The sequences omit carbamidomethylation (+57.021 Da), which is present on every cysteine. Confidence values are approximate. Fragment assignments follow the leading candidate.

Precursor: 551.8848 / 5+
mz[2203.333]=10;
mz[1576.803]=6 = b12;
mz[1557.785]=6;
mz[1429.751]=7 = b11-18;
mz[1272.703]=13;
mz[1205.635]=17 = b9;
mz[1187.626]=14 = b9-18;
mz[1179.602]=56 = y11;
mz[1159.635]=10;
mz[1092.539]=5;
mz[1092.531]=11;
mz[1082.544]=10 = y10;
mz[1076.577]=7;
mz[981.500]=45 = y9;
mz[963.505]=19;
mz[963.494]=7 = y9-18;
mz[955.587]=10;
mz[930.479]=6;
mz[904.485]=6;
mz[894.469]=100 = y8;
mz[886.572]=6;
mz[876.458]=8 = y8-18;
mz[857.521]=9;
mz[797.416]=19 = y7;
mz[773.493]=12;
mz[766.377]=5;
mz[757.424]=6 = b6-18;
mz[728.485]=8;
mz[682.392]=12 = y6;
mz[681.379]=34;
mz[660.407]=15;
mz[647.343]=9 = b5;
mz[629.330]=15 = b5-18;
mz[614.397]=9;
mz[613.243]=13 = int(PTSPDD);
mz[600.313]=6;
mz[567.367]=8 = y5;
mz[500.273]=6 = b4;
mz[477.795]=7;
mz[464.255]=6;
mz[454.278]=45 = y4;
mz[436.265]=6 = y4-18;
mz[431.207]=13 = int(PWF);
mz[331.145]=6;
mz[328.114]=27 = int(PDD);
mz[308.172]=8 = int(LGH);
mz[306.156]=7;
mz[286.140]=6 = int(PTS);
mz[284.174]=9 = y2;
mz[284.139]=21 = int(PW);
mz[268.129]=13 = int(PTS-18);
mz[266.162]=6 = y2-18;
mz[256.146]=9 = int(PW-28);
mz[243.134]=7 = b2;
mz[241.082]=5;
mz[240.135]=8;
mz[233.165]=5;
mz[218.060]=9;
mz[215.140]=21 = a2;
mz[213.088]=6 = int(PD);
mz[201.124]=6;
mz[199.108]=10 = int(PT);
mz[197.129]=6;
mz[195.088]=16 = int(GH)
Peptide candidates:
* ELKEFKPWFIEEPTSPDDILGHK (prob. 0.99)
Chemical formula: C129H191N29O38 | Mass error: -1.0 ppm | Intensity explained: 68% | Cleavages seen: 13 of 22 | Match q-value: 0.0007 | Protein match: Mandelate racemase/muconate lactonizing enzyme C-terminal domain-containing protein (BJF96_g3014, A0A2J8F7A9) | Location: 268-290 | Order not fixed by the main ion series: E1-L2, K3-E4, K6-F9, I10-E12, L20-G21, H22-K23

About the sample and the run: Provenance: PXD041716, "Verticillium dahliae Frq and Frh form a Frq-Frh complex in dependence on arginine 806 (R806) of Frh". The sample was obtained from Verticillium dahliae JR2. Conditions of this sample: strain: JR2; material: mycelium; medium: simulated xylem medium; time: 2 days; extract: GFP pull-down eluate. Proteolysis was carried out with trypsin. The mass spectrometer was Q Exactive HF. Fragment m/z values are singly charged equivalents where a charge could be assigned, and as recorded otherwise.